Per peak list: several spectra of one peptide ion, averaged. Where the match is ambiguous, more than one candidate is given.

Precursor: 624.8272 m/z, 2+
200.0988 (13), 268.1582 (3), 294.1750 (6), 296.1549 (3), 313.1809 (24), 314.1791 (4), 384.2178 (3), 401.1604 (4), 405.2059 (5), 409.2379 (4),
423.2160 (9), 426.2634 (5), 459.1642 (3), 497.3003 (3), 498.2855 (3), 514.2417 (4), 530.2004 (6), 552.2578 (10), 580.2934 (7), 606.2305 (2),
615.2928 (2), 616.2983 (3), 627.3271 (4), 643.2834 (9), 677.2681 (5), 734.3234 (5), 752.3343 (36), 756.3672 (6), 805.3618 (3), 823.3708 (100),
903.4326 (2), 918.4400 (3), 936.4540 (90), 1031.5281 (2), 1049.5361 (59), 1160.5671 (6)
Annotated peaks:
mz,ion
294.1750,y2 +FK
423.2160,y3 +E
552.2578,y4 +E
752.3343,y6 +EA
823.3708,y7 +A
936.4540,y8 +I
1049.5361,y9 +I
200.0988,b2 +AQ
313.1809,b3 +I
426.2634,b4 +I
497.3003,b5 +A
405.2059,y3-18
734.3234,y6-18
805.3618,y7-18
918.4400,y8-18
1031.5281,y9-18
1160.5671,y10-17
580.2934,y10-18(2+)
296.1549,b3-17
409.2379,b4-17
616.2983,p-17(2+)
401.1604,int AEAE
459.1642,int EAEE
314.1791,b3+i
Peptide: AQIIAEAEEFK 0.99
Modifications: none
Calculated mass: 1247.6398 Da
Intensity explained: 89%
Residues whose order the peaks leave open: A1-Q2, E6-A7, F10-K11

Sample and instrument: The sample was taken from Zea mays. The experiment used CID for fragmentation.